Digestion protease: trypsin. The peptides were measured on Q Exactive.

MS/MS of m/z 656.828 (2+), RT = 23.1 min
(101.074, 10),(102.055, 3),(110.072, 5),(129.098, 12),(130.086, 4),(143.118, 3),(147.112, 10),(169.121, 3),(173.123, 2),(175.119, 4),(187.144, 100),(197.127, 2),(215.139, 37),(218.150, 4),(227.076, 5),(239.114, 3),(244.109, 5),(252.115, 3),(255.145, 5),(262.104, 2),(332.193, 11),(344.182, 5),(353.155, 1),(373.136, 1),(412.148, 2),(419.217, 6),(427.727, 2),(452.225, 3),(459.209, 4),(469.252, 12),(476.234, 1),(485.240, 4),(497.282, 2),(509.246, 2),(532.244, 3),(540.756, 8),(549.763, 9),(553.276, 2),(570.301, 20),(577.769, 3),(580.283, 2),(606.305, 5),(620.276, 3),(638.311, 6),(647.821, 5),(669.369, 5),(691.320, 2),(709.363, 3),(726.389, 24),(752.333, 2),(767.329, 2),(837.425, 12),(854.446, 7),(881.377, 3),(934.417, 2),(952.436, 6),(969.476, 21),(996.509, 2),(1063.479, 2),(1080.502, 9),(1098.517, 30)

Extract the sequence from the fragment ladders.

The 2+ precursor at m/z 656.828 corresponds to a neutral mass of 1311.641 Da.

Starting from water plus a proton (19.018), the y series reads from the C-terminus:
y1 147.112: +128.094 = K
y2 218.150: +71.038 = A
y3 332.193: +114.043 = N
y4 469.252: +137.059 = H
y5 570.301: +101.049 = T
y6 669.369: +99.068 = V
y7 726.389: +57.020 = G
y8 854.446: +128.057 = Q
y9 969.476: +115.030 = D
y10 1098.517: +129.041 = E
Gap between the last y ion and the whole peptide (MH+): 214.13 = a gap that may be L/I + T (this step gives no order)

Reading the b ions from the N-terminus, with a proton (1.007) as the start:
b2 215.139: +214.132 = a gap that may be L/I + T (this step gives no order)
b3 344.182: +129.043 = E
b4 459.209: +115.027 = D

Reading, N- to C-terminus: [214.132 Da]EDQGVTHNAK (unresolved stretches are given as masses).

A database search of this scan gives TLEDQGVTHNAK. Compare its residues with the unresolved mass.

- TL: calculated 214.132, observed 214.132
Total: 1311.642 Da calculated, 1311.641 Da from the precursor.

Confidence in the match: high
Fragment annotation: 102.06 = immonium E | 110.07 = immonium H | 130.09 = y1-NH3+ | 147.11 = y1+ | 187.14 = a2+ | 197.13 = b2-H2O+ | 215.14 = b2+ | 218.15 = y2+ | 239.11 = int. TH | 332.19 = y3+ | 344.18 = b3+ | 353.16 = int. THN | 373.14 = int. EDQ | 419.22 = y8-NH3++ | 427.73 = y8++ | 452.23 = y4-NH3+ | 459.21 = b4+ | 469.25 = y4+ | 476.23 = y9-H2O++ | 485.24 = y9++ | 540.76 = y10-H2O++ | 549.76 = y10++ | 553.28 = y5-NH3+ | 570.30 = y5+ | 606.31 = y11++ | 647.82 = p-H2O++ | 669.37 = y6+ | 709.36 = y7-NH3+ | 726.39 = y7+ | 837.43 = y8-NH3+ | 854.45 = y8+ | 969.48 = y9+ | 1080.50 = y10-H2O+ | 1098.52 = y10+